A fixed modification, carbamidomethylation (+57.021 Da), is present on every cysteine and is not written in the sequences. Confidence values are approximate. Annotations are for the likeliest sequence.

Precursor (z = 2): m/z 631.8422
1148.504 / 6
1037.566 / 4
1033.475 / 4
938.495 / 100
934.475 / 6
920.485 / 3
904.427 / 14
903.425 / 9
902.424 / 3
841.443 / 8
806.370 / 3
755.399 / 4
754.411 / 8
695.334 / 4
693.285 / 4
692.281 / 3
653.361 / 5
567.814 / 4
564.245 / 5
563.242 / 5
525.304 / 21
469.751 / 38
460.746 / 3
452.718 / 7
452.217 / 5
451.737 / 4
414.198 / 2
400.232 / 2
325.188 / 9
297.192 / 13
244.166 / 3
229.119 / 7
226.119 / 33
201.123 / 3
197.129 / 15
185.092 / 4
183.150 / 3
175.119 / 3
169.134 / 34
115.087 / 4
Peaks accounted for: 244.166 (y2 +PK), 525.304 (y5 +PPS), 653.361 (y7 +GA), 754.411 (y8 +T), 841.443 (y9 +S), 938.495 (y10 +P), 469.751 (y10^2), 1037.566 (y11 +V), 567.814 (y12^2 +P), 226.119 (b3 +GAP), 325.188 (b4 +V), 920.485 (y10-H2O), 460.746 (y10-H2O^2), 297.192 (a4), 169.134 (int. PV-CO), 185.092 (int. PS), 197.129 (int. PV), 414.198 (int. PSTGA)
Matches:
1. GAPVPSTGAPPSPK (confidence 99%)
Modifications: none
Error: +2.5 ppm
Intensity explained: 74%
Bond coverage: 8 of 13
Protein's organism: Mus musculus
Measured neutral mass: 1261.670 Da
Residues the ladder does not order: G1-A2, G8-A9, P10-S12, P13-K14

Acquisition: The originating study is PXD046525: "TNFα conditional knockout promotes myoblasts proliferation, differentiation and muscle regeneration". The origin of the sample is Mus musculus. The proteins underwent trypsin digestion. The mass spectrometer used was Orbitrap Exploris 480, with HCD as the fragmentation method.